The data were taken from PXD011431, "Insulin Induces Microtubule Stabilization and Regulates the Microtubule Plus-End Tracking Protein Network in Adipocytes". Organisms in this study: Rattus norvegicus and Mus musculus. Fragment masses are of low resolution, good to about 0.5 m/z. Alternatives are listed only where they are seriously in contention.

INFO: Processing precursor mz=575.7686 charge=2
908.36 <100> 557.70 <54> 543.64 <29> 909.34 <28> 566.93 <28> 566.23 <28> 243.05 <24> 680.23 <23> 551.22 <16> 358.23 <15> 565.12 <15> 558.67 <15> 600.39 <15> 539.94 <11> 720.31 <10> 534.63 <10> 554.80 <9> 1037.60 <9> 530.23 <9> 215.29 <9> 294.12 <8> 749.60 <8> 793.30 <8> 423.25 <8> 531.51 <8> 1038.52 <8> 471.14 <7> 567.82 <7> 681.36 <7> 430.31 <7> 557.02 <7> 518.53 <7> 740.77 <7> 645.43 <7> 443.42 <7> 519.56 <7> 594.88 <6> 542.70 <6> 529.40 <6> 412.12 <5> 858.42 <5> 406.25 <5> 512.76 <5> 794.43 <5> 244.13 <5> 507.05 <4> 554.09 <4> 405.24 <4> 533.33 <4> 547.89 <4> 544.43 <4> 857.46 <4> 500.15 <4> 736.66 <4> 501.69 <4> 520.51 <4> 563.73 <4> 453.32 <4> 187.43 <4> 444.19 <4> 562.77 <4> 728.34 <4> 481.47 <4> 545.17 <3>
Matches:
* IEDLEQEM(+15.99)K: very strong
Mods: oxidation on M8; Theoretical neutral mass: 1149.5224 Da; Mass error: +0.3 ppm; Intensity explained: 49%; Bond coverage: 7 of 8; Residues the ladder does not order: M8-K9
Fragment matches: 908.36 [y7] | 909.34 [y7+i] | 566.93 [parent-H2O(2+)] | 243.05 [b2] | 680.23 [y5] | 551.22 [y4] | 358.23 [b3] | 600.39 [b5] | 1037.60 [y8] | 215.29 [a2] | 294.12 [y2] | 793.30 [y6] | 423.25 [y3] | 1038.52 [y8+i] | 471.14 [b4] | 681.36 [y5+i] | 794.43 [y6+i] | 405.24 [y3-H2O] | 533.33 [y4-H2O] | 857.46 [b7] | 453.32 [b4-H2O] | 728.34 [b6]